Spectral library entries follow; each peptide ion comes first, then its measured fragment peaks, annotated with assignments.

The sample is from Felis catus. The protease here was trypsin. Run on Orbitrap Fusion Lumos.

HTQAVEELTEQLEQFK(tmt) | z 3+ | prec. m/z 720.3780
<pre>
(101.071 | 14) "imm Q"
(102.055 | 16) "imm E"
(110.071 | 32) "imm H"
(110.075 | 8)
(120.080 | 15) "imm F"
(175.118 | 37)
(185.091 | 9)
(197.128 | 11) "int LT-H2O"
(213.086 | 8) "int TE-H2O"
(215.139 | 11) "int LT"
(225.098 | 11)
(225.123 | 10)
(230.169 | 54) "tag ion"
(231.097 | 17) "int TE"
(231.111 | 11)
(239.114 | 10) "b2"
(240.097 | 16) "int EQ-H2O"
(241.082 | 8)
(258.108 | 12) "int EQ"
(326.170 | 9)
(359.156 | 10) "int TEQ"
(367.171 | 9) "b3"
(376.275 | 100) "y1"
(433.295 | 10)
(438.208 | 14) "b4"
(496.245 | 20) "b9-H2O²⁺"
(505.249 | 8) "b9²⁺"
(520.292 | 9)
(523.342 | 94) "y2"
(529.804 | 18)
(537.276 | 31) "b5"
(560.765 | 9) "b10-H2O²⁺"
(634.374 | 24) "y3-NH3"
(651.400 | 68) "y3"
(666.318 | 33) "b6"
(698.385 | 13)
(711.395 | 14)
(715.727 | 8)
(728.330 | 11)
(762.435 | 13) "y4-H2O"
(763.426 | 10)
(780.442 | 76) "y4"
(795.359 | 66) "b7"
(795.441 | 9)
(857.490 | 9)
(859.482 | 8)
(870.382 | 8)
(880.451 | 10) "a8"
(893.523 | 36) "y5"
(908.443 | 43) "b8"
(924.483 | 22)
(975.000 | 11)
(991.481 | 28) "b9-H2O"
(1009.492 | 15) "b9"
(1037.565 | 14)
(1109.587 | 10)
(1120.515 | 11) "b10-H2O"
(1138.534 | 16) "b10"
(1210.628 | 10)
(1265.677 | 9)
(1266.595 | 13) "b11"
(1281.658 | 12)
(1282.657 | 22)
(1285.667 | 19)
</pre>
Reliability: secure, 99%